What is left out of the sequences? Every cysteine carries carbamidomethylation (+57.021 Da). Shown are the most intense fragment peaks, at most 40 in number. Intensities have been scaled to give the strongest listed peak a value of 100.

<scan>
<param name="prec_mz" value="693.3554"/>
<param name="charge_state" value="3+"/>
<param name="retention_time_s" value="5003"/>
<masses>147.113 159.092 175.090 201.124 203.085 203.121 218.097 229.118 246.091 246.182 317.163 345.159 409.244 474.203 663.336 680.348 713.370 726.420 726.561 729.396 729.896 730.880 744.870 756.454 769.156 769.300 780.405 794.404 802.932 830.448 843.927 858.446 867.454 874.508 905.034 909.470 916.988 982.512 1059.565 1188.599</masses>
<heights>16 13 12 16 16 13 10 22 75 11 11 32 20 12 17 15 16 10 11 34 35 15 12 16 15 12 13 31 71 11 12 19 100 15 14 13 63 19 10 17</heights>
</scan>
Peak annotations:
y(1) 147.11
y(2) 246.18
y(3) 409.24
y(12)²⁺ 729.40
y(13)²⁺ 802.93
y(14)²⁺ 867.45
y(15)²⁺ 916.99
y(16)²⁺ 982.51
b(2) 246.09
b(3) 345.16
b(4) 474.20
y(14)-H2O²⁺ 858.45
a(2) 218.10
a(3) 317.16
internal VE-CO 201.12
internal VE 229.12
y(12)²⁺ 13C 729.90
Proposed peptides:
* (+43.01)-AMVEFATLDRQLNHYVK	99%
Chemical formula: C92H144N26O27S | Monoisotopic mass: 2077.0415 Da | Precursor mass error: +1.4 ppm | Explained intensity: 63% | Bond coverage: 8 of 16 | Order not fixed by the main ion series: A6-H14

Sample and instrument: This sample is of Homo sapiens origin. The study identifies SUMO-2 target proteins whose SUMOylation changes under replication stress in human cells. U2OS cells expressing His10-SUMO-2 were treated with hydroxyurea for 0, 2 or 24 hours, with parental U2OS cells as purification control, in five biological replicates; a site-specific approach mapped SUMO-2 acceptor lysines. Experimental condition: strain: U2OS; treatment: hydroxyurea; time: 24 h; extract: His10-SUMO-2 conjugate purification (denaturing). Proteins were digested with trypsin. The peptide ions were fragmented by HCD.